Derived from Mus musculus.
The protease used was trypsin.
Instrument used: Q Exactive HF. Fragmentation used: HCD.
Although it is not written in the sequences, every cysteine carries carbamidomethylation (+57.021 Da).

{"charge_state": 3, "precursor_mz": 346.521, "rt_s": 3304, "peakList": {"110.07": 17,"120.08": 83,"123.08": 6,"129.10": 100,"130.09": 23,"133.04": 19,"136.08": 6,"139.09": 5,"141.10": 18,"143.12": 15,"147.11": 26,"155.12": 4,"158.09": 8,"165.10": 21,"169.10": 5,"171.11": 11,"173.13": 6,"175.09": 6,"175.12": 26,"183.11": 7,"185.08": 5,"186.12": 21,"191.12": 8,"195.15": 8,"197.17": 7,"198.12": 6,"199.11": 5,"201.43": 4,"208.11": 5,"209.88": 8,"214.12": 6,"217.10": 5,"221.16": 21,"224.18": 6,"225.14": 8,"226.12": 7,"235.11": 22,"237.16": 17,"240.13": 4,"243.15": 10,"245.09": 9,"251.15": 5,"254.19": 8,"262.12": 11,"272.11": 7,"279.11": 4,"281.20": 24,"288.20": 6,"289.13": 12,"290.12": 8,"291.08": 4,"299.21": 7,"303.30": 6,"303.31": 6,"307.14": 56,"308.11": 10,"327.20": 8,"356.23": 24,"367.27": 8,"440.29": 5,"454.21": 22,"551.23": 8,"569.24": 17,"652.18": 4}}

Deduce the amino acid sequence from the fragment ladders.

Precursor neutral mass is 1036.541 Da (m/z 346.521, charge state 3+).

Beginning at water plus a proton (19.018), read the y ions from the C-terminus:
y1 147.11: +128.09 = K
y2 307.14: +160.03 = C(+57.02)
y3 454.21: +147.07 = F
y4 569.24: +115.03 = D
How far from the last y ion to MH+? 468.31 = a gap, not read here

b series, read from the N-terminus, beginning at a proton (1.007):
b2 186.12: +185.11 = a gap that could be G + K
b3 299.21: +113.09 = L/I
b4 356.23: +57.02 = G

Across the two ladders, b 356.23 to the complement of y 569.24: 113.09 = L/I

Sequence with mass gaps: (185.11 Da)LGLDFCK. L stands for leucine or isoleucine, which have the same mass.

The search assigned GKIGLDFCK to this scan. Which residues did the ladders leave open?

GK weighs 185.116, for the gap of 185.11.
Total: 1036.538 Da calculated, 1036.541 Da from the precursor.

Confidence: 0.99
Fragment matches:
120.08  imm F
129.10  y1-H2O
130.09  y1-NH3
133.04  imm C(cam)
141.10  b3-H2O++
147.11  y1
169.10  b2-NH3
186.12  b2
281.20  b3-H2O
289.13  y2-H2O
290.12  y2-NH3
299.21  b3
307.14  y2
356.23  b4
454.21  y3
551.23  y4-H2O
569.24  y4